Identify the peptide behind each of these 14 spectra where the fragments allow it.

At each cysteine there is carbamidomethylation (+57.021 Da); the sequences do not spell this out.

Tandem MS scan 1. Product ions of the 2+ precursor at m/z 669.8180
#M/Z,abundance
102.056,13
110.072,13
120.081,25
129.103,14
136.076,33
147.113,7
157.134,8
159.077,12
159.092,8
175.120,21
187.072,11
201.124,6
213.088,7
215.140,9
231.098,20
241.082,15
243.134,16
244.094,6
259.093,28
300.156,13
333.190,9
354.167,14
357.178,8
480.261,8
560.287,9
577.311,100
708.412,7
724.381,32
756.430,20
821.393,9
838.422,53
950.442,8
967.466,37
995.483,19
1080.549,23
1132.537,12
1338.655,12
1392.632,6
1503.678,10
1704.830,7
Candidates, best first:
1. EELENFPFSAR (confident, 99%)
Formula: C60H87N15O20
Precursor mass error: -2.8 ppm
Matched intensity: 69%
Backbone bonds with an ion: 8 of 10
Peak identities: y5 = 577.311, y7 = 838.422, y8 = 967.466, y6 = 724.381, b2 = 259.093, imm. F = 120.081, y9 = 1080.549, y1 = 175.120, a2 = 231.098, internal EL = 243.134, b2-18 = 241.082, b3-18 = 354.167, a1 = 102.056, internal SA = 159.077, internal EL-28 = 215.140, y7-17 = 821.393, y3 = 333.190, y5-17 = 560.287, y8-17 = 950.442, internal LEN = 357.178, y4 = 480.261, internal EN = 244.094

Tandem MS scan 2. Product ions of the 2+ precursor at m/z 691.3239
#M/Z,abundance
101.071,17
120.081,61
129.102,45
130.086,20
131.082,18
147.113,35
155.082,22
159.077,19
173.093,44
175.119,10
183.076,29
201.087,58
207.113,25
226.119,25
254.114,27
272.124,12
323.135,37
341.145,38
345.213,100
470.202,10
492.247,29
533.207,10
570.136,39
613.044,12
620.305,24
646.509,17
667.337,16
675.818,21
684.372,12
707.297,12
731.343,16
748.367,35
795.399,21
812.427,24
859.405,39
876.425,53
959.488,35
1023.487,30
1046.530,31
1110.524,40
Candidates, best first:
1. EAASFQQQM(ox)PTK (confident, 99%)
Formula: C58H92N16O21S
Precursor mass error: -0.8 ppm
Matched intensity: 76%
Backbone bonds with an ion: 9 of 11
Peak identities: y3 = 345.213, imm. F = 120.081, b2 = 201.087, y7 = 876.425, y1-18 = 129.102, a2 = 173.093, y9 = 1110.524, y7-17 = 859.405, b4-18 = 341.145, y6 = 748.367, y8-64 = 959.488, y1 = 147.113, y9-64 = 1046.530, y8 = 1023.487, y4 = 492.247, b2-18 = 183.076, b3-18 = 254.114, y5 = 620.305, y7-64 = 812.427, y1-17 = 130.086, internal AS = 159.077, internal AS-28 = 131.082, imm. Q = 101.071, y6-17 = 731.343, b3 = 272.124, y6-64 = 684.372

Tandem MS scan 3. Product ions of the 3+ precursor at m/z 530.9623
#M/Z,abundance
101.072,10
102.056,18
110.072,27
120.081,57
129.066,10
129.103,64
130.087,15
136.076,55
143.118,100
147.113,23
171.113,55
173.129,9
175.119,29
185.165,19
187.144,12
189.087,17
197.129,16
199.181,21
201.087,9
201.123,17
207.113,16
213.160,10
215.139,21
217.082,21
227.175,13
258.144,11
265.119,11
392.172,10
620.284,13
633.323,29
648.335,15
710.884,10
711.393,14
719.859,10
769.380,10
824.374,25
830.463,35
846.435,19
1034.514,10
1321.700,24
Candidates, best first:
1. AVVAEYKAEELIQK (probable, 90%)
Formula: C72H119N17O23
Precursor mass error: -0.9 ppm
Matched intensity: 49%
Backbone bonds with an ion: 5 of 13
Peak identities: a2 = 143.118, y1-18 = 129.103, b2 = 171.113, imm. Y = 136.076, y7 = 830.463, b6 = 633.323, y11 = 1321.700, y1 = 147.113, imm. E = 102.056, y1-17 = 130.087, y2-17 = 258.144, imm. Q = 101.072, y12^2 = 710.884

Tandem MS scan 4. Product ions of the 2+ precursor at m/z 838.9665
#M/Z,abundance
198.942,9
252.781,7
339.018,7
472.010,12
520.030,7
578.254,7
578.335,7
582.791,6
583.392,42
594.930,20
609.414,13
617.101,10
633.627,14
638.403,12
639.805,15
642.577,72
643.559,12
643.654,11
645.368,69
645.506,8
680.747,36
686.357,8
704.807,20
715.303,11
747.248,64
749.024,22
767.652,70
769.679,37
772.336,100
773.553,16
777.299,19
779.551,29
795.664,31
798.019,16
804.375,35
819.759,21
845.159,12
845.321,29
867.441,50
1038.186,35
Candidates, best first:
1. SYLRRVAWIEQQK (possible, 55%)
Peak identities: y5 = 645.368

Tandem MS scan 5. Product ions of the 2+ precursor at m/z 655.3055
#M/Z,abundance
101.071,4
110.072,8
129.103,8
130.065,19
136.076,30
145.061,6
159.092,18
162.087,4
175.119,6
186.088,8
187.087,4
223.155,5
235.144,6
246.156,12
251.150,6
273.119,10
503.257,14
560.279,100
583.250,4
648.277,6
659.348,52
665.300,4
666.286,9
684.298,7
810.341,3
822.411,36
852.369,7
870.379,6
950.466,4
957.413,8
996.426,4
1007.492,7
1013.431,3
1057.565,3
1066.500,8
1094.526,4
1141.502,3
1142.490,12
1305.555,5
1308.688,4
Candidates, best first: not identified

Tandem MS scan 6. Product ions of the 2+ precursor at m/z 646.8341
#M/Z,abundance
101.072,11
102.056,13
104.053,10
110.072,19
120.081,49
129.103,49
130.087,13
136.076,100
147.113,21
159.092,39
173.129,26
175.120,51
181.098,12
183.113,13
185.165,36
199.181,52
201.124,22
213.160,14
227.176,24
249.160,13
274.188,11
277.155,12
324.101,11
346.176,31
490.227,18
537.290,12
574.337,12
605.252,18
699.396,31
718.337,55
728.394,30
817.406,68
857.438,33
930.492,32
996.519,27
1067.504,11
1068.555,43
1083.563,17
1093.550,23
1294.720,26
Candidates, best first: not identified

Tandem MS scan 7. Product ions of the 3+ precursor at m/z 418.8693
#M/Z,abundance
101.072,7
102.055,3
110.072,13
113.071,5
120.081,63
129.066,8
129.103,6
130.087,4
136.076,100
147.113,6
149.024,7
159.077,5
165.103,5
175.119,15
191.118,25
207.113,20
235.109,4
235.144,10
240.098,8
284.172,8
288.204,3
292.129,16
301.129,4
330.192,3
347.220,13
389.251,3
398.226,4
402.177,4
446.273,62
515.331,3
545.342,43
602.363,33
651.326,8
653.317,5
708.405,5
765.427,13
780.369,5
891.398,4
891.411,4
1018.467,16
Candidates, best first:
1. AFQQEGFYHK (likely, 70%)
Peak identities: imm. Y = 136.076, imm. F = 120.081, a2 = 191.118, y8-18 = 1018.467, imm. H = 110.072, y5 = 651.326, y2 = 284.172, imm. Q = 101.072, y1 = 147.113, y1-18 = 129.103, y6 = 780.369, y7-17 = 891.398, y1-17 = 130.087, internal YH = 301.129, imm. E = 102.055

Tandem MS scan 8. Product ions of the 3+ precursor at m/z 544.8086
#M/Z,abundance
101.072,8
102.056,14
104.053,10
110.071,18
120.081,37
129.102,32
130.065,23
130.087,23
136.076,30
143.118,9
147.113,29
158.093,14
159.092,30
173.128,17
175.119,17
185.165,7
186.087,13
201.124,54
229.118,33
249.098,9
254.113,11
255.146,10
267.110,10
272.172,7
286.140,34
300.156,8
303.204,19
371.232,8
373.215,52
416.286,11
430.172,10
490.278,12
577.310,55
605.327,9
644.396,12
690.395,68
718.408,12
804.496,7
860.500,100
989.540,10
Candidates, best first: unassigned

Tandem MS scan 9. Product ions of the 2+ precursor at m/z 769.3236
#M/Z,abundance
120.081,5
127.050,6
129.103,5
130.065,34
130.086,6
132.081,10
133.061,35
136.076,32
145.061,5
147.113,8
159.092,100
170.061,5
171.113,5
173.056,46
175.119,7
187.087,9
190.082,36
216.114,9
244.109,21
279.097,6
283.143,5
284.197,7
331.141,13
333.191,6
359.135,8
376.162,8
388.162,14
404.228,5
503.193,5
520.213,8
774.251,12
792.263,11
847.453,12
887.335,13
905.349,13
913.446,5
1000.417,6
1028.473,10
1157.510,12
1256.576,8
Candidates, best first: unknown

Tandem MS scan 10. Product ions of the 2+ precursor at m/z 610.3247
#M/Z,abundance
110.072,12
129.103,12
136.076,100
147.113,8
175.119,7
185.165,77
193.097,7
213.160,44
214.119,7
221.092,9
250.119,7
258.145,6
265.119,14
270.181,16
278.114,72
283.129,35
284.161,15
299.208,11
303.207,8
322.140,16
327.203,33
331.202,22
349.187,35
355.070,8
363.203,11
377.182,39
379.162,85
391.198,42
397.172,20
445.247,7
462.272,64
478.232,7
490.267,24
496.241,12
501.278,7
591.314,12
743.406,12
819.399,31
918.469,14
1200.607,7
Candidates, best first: none found

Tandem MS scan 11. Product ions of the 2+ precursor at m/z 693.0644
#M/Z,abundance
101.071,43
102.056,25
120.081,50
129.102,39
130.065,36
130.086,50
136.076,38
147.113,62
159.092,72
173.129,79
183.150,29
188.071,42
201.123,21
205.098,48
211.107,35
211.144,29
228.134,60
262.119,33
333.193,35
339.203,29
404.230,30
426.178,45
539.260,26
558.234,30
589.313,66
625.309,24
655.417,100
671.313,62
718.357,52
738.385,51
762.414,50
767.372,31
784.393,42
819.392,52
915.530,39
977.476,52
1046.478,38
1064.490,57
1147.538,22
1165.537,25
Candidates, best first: no reliable match

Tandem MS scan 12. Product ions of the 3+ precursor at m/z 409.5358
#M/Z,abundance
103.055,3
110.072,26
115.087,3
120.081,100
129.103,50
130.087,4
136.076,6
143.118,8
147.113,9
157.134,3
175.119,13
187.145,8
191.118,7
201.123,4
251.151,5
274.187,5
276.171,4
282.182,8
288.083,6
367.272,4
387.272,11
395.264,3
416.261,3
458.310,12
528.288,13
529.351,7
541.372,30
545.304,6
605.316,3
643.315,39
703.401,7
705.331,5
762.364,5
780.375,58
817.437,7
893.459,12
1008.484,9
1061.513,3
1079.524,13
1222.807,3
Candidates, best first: unidentified

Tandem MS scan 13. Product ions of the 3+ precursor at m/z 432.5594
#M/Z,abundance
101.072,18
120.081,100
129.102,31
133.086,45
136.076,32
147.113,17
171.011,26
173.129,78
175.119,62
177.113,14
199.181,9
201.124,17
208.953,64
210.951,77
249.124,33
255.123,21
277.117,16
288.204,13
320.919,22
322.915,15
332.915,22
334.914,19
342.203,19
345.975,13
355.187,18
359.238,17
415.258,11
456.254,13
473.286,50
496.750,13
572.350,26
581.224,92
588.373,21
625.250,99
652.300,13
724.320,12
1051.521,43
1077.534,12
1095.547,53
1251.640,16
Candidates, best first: none found

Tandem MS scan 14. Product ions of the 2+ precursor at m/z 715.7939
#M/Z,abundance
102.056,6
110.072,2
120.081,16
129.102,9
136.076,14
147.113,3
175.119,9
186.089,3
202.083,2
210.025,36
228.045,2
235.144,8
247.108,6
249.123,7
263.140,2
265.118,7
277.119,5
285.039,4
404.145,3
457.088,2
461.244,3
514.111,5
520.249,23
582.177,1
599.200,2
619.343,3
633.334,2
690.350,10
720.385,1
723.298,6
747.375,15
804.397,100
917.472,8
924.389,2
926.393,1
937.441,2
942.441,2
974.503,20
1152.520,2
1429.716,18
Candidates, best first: no reliable match

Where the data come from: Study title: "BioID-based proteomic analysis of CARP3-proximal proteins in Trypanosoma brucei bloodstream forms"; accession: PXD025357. Species of origin: Trypanosoma brucei. Digestion protease: trypsin. Acquisition was done on Q Exactive. Fragments with a clear isotope pattern were recalculated as singly charged ions.